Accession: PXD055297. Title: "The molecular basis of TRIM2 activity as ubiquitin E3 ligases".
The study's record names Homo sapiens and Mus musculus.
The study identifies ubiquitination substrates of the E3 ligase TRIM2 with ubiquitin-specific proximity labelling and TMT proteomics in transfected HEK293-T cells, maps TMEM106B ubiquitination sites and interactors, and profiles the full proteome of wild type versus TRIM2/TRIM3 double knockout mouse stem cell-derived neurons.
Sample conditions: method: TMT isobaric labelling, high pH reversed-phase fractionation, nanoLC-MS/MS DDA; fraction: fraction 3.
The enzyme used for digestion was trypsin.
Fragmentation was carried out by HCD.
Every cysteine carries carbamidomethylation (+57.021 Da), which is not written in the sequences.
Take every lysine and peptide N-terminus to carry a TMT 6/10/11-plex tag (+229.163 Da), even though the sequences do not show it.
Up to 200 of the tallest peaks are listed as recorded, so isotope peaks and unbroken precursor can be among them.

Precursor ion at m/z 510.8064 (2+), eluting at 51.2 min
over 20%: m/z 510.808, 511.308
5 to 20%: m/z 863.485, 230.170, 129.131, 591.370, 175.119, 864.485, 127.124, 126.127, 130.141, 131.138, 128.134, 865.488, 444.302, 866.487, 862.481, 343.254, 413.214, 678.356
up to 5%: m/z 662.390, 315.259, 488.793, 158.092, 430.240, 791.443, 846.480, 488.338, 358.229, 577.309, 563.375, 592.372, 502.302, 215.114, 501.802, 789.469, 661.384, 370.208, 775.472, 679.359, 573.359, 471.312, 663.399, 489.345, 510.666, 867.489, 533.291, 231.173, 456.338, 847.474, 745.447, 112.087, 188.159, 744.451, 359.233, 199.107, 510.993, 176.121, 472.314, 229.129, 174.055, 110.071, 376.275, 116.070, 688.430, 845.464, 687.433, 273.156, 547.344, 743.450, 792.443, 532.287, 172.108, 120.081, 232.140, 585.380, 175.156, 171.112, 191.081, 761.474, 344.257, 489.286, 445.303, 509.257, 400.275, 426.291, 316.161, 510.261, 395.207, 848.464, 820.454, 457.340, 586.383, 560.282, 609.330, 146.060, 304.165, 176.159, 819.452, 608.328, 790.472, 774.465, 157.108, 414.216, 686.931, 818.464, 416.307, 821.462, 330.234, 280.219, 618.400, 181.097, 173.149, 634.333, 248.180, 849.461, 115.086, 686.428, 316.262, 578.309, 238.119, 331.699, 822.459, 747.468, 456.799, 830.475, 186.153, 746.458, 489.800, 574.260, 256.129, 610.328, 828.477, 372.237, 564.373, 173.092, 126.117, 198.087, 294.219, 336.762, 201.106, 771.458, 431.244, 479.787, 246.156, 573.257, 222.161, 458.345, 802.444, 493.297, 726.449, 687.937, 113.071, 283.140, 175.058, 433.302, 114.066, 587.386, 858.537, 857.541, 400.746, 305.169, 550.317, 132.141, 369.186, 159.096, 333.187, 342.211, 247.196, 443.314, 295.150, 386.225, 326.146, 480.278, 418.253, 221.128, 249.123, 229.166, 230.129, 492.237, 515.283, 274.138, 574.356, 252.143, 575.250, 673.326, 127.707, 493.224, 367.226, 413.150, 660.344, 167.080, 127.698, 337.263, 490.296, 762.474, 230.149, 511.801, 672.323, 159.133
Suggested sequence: LTFPTGR (prob. 99%)
Bond coverage: 6 of 6
Organism: Mus musculus
Observed mass: 1019.598 Da
Order not shown by the fragments: none
Peak assignments:
112.087 → immonium R-NH3
120.081 → immonium F
126.117 → reporter ion
126.127 → reporter ion
127.124 → reporter ion
128.134 → reporter ion
129.131 → reporter ion
130.141 → reporter ion
131.138 → reporter ion
132.141 → reporter ion iso1
157.108 → y1-H2O
158.092 → y1-NH3
159.096 → y1-NH3 iso1
171.112 → internal-PT-CO
175.119 → y1
176.121 → y1 iso1
181.097 → internal-PT-H2O
199.107 → internal-PT
215.114 → y2-NH3
221.128 → internal-TF-CO
230.170 → whole tag
231.173 → whole tag iso1
232.140 → y2
238.119 → internal-PTG-H2O
249.123 → internal-TF
256.129 → internal-PTG
315.259 → a1
316.161 → y3-NH3
316.262 → a1 iso1
333.187 → y3
343.254 → b1
344.257 → b1 iso1
413.214 → y4-NH3
414.216 → y4-NH3 iso1
416.307 → a2
426.291 → b2-H2O
430.240 → y4
431.244 → y4 iso1
444.302 → b2
445.303 → b2 iso1
501.802 → parent-H2O 2+
502.302 → parent-H2O 2+ iso1
510.808 → parent 2+
511.308 → parent 2+ iso1
560.282 → y5-NH3
563.375 → a3
564.373 → a3 iso1
573.359 → b3-H2O
577.309 → y5
578.309 → y5 iso1
591.370 → b3
592.372 → b3 iso1
660.344 → y6-H2O
678.356 → y6
679.359 → y6 iso1
761.474 → a5
762.474 → a5 iso1
771.458 → b5-H2O
789.469 → b5
790.472 → b5 iso1
828.477 → b6-H2O